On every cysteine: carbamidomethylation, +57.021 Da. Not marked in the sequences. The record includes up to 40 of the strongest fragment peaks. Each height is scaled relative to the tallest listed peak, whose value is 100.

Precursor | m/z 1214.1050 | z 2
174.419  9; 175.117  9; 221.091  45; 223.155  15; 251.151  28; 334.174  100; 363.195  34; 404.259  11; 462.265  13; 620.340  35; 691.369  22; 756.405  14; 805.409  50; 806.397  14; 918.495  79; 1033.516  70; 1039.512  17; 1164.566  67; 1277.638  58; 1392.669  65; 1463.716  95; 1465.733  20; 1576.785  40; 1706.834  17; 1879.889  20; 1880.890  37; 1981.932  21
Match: GYLITSSELADLMDINASAVTSR 99%
PTMs: none
Formula: C103H171N27O38S
Mass error: -1.8 ppm
Bond coverage: 16 of 22
Observed mass: 2426.195 Da
Fragment ions: 175.117 y_1 | 363.195 y_3 | 462.265 y_4 | 620.340 y_6 | 691.369 y_7 | 805.409 y_8 | 918.495 y_9 | 1033.516 y_10 | 1164.566 y_11 | 1277.638 y_12 | 1392.669 y_13 | 1463.716 y_14 | 1576.785 y_15 | 1879.889 y_18 | 221.091 b_2 | 334.174 b_3 | 1880.890 y_18+i

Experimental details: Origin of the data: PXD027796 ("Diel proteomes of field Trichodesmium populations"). The sample: organism: Trichodesmium; material: colonies of mixed morphology; setting: open ocean surface, subtropical Atlantic; extract: SDS protein extract, tryptic digest. The digest was prepared with trypsin. Instrument: Q Exactive HF.